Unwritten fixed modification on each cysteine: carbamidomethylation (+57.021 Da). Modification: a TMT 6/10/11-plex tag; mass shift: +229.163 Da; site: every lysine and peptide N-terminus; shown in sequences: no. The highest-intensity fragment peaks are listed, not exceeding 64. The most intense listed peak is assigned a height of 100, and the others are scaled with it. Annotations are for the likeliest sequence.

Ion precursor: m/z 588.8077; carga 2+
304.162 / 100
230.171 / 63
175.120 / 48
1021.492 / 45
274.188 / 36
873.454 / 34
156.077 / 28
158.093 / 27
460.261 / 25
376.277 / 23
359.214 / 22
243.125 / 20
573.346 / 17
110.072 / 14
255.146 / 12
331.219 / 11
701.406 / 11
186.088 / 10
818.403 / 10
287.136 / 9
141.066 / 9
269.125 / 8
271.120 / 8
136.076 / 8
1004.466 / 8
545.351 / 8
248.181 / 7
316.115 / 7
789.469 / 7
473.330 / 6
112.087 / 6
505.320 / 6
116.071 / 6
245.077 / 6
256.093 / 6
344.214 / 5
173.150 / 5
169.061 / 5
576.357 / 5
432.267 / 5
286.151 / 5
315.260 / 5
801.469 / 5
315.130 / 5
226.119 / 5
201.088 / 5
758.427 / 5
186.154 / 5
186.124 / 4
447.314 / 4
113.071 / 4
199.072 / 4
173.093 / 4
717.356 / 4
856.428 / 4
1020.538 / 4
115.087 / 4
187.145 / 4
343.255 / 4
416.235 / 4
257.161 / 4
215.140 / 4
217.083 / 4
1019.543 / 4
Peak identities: y2 at 304.162 | whole tag at 230.171 | y1 at 175.120 | b5 at 873.454 | y1-NH3 at 158.093 | b2 at 460.261 | b1 at 359.214 | a1 at 331.219 | y6 at 818.403 | y2-NH3 at 287.136 | immonium R-NH3 at 112.087 | a2 at 432.267 | y4-NH3++ at 286.151 | b5-NH3 at 856.428
Proposed sequence: Q[Deamidated]TERQQ[Deamidated]R
Probability correct: 0.70
Also possible: Q[Deamidated]TERQ[Deamidated]QR, probability 0.15; another sequence or form, probability 0.15
Species: Mus musculus
Measured neutral mass: 1175.601 Da

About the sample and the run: The sample derives from Mus musculus.